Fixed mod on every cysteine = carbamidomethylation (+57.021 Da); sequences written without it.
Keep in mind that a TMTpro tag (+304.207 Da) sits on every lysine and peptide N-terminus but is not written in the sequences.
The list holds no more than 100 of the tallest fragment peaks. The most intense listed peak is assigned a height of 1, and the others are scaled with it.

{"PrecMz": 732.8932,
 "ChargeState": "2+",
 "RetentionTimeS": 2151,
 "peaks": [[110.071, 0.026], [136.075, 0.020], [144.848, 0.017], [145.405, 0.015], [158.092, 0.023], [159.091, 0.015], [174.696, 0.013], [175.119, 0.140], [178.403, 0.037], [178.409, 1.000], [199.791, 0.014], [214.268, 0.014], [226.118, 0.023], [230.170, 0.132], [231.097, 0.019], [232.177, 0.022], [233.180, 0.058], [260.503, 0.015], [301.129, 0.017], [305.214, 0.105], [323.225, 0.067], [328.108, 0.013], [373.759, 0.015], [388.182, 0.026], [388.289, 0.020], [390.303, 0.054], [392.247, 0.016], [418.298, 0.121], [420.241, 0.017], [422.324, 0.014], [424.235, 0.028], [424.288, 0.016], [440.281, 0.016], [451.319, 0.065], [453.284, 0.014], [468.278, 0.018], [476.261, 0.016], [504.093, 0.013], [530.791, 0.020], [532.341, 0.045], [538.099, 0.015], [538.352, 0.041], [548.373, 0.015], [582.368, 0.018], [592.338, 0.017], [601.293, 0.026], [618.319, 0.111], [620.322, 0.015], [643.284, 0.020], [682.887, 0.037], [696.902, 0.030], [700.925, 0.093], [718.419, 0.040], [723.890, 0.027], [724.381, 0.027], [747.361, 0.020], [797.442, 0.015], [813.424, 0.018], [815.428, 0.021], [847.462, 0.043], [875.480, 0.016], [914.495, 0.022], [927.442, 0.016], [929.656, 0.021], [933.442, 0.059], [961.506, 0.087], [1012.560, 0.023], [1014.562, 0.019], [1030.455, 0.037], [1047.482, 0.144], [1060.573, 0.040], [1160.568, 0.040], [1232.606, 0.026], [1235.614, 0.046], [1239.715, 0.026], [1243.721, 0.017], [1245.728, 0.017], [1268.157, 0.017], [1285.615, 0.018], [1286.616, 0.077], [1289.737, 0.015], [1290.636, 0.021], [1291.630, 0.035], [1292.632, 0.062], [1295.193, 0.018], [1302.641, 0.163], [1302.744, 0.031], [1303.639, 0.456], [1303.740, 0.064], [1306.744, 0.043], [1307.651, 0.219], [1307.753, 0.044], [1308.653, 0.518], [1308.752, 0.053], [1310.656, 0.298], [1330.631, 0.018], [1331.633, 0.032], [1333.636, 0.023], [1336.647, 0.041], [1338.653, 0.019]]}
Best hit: INWENVTER (99%)
Calculated monoisotopic mass: 1463.7693 Da; Bond coverage: 7 of 8; Protein: Superoxide dismutase [Mn], mitochondrial (SOD2, P04179); Protein positions: 208-216; Precursor neutral mass: 1463.772 Da; Cleavage: one end was not made by the enzyme; Stretches of unproven order: T7-E8
Matched peaks:
y(1)-17: 158.092
imm(W): 159.091
y(1): 175.119
intact tag: 305.214
y(3)-17: 388.182
a(1): 390.303
b(1): 418.298
b(2): 532.341
y(5)-17: 601.293
y(5): 618.319
b(3): 718.419
precursor-18^2+: 723.890
precursor-17^2+: 724.381
y(6): 747.361
b(4): 847.462
y(7): 933.442
b(5): 961.506
y(8)-17: 1030.455
y(8): 1047.482
b(6): 1060.573

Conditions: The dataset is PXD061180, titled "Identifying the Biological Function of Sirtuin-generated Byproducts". The biological material was derived from Homo sapiens. Sample conditions: strain: HCT116; material: cell lysate; extract: soluble fraction after 48-58 °C heat gradient; multiplexed treatments: water control, O-acetyl-ADP-ribose, ADP-ribose, nicotinamide, NAD, AMP (1 mM each). The digest was prepared with trypsin. Acquired on Orbitrap Fusion Lumos with HCD.